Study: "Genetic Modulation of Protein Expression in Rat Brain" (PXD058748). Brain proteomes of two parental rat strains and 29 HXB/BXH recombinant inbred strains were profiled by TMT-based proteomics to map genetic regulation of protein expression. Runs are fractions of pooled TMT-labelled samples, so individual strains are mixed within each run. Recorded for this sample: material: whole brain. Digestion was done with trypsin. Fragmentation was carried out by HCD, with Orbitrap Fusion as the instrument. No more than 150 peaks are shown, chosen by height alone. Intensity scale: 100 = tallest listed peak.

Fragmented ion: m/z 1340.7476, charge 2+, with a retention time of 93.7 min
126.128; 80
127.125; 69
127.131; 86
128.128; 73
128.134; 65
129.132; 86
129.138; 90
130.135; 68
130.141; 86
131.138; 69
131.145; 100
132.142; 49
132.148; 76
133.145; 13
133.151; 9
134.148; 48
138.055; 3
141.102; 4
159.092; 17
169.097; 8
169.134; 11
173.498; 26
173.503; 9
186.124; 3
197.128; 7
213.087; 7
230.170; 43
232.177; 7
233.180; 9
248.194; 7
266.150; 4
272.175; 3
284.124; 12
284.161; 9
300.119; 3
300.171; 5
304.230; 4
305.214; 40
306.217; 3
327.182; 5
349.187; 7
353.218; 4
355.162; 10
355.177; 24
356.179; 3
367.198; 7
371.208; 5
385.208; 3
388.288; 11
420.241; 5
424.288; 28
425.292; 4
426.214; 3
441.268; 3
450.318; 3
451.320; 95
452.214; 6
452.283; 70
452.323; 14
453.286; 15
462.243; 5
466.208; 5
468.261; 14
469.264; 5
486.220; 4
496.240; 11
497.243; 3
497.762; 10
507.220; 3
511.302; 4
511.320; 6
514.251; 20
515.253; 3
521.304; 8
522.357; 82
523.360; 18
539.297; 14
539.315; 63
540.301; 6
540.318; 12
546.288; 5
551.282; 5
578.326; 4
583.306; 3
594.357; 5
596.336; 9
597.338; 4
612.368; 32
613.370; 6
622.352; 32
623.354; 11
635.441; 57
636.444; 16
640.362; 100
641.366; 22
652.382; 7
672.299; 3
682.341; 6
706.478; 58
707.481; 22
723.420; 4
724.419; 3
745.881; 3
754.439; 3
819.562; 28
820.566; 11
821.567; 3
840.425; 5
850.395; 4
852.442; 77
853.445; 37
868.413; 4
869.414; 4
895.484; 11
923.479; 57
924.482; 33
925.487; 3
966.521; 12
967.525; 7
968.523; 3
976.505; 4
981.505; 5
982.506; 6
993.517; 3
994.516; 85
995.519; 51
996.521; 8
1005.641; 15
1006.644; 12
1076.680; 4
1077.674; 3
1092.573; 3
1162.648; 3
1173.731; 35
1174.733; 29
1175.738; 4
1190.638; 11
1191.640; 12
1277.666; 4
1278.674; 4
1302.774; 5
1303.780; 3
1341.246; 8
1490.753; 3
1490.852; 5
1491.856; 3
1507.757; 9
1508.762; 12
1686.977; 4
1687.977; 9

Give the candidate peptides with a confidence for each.
* [+304.2071]-FSTPDAAPVSTEPAWLALAK[+304.2071] (confidence 0.99)

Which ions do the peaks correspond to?
y1 +K[+304.2071] (451.320); y2 +A (522.357); y3 +L (635.441); y4 +A (706.478); y5 +L (819.562); y6 +W (1005.641); y7 +A (1076.680); y8 +P (1173.731); y9 +E (1302.774); y11 +ST (1490.852); y13 +PV (1686.977); b1 +[+304.2071]-F (452.283); b2 +S (539.315); b3 +T (640.362); b5 +PD (852.442); b6 +A (923.479); b7 +A (994.516); b9 +PV (1190.638); b10 +S (1277.666); b12 +TE (1507.757); b2-H2O (521.304); b3-H2O (622.352); b7-H2O (976.505); a1 (424.288); a2 (511.320); a3 (612.368); a6 (895.484); a7 (966.521); a9 (1162.648); int(AP-CO) (141.102); int(AP) (169.097); int(PV-CO) (169.134); int(PV) (197.128); int(PD) (213.087); int(PVS-H2O) (266.150); int(WL-CO) (272.175); int(PDA) (284.124); int(PVS) (284.161); int(WL) (300.171); int(PDAA) (355.162); int(PAW) (355.177); int(AWL) (371.208); int(PVST) (385.208); int(PDAAP) (452.214); int(PAWL) (468.261); int(PVSTE) (514.251); int(PAWLA) (539.297); int(PDAAPV) (551.282); int(PAWLAL) (652.382); imm(W) (159.092); tag ion (305.214); reporter (126.128); reporter (127.125); reporter (127.131); reporter (128.128); reporter (128.134); reporter (129.132); reporter (129.138); reporter (130.135); reporter (130.141); reporter (131.138); reporter (131.145); reporter (132.142); reporter (132.148); reporter (133.145); reporter (133.151); reporter (134.148); tag ion isotope (306.217); int(PAW) isotope (356.179); a1 isotope (425.292); y1 isotope (452.323); b1 isotope (453.286); int(PAWL) isotope (469.264); int(PVSTE) isotope (515.253); y2 isotope (523.360); int(PAWLA) isotope (540.301); b2 isotope (540.318); a3 isotope (613.370); b3-H2O isotope (623.354); y3 isotope (636.444); b3 isotope (641.366); y4 isotope (707.481); y5 isotope (820.566); y5 2nd isotope (821.567); b5 isotope (853.445); b6 isotope (924.482); b6 2nd isotope (925.487); a7 isotope (967.525); a7 2nd isotope (968.523); b7 isotope (995.519); b7 2nd isotope (996.521); y6 isotope (1006.644); y7 isotope (1077.674); y8 isotope (1174.733); y8 2nd isotope (1175.738); b9 isotope (1191.640); b10 isotope (1278.674); y9 isotope (1303.780); y11 isotope (1491.856); b12 isotope (1508.762)

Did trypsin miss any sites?
Missed sites: 0.